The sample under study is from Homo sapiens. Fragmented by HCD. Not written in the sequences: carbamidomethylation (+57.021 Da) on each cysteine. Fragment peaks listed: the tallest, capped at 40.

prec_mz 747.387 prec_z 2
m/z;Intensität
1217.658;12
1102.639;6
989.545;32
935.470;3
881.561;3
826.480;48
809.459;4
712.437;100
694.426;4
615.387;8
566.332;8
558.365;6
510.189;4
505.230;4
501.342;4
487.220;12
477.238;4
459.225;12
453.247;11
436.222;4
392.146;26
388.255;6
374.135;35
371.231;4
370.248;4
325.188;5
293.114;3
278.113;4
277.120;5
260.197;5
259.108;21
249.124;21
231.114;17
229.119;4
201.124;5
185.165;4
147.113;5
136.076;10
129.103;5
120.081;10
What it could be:
1. EFDLYNPGGLQLK (confidence 0.99)
Modifications: none
Calculated monoisotopic mass: 1492.7562 Da
Explained intensity: 89%
Cleavages seen: 11 of 12
Protein: Amphoterin-induced protein 3 (AMIGO3, Q86WK7)
Precursor neutral mass: 1492.759 Da
Stretches of unproven order: E1-F2
Peak assignments: 712.44 y7, 826.48 y8, 374.14 b3-H2O, 989.55 y9, 392.15 b3, 259.11 b2-H2O, 249.12 a2, 1217.66 y11, 487.22 b4-H2O, 453.25 PGGLQ internal, 120.08 immonium F, 136.08 immonium Y, 566.33 PGGLQL internal, 615.39 y6, 558.37 y5, 1102.64 y10, 388.26 y3, 260.20 y2, 277.12 b2, 201.12 DL-CO internal, 129.10 y1-H2O, 325.19 PGGL internal, 147.11 y1, 370.25 y3-H2O, 477.24 a4, 809.46 y8-NH3, 505.23 b4, 278.11 YN internal, 229.12 DL internal, 371.23 y3-NH3, 501.34 y4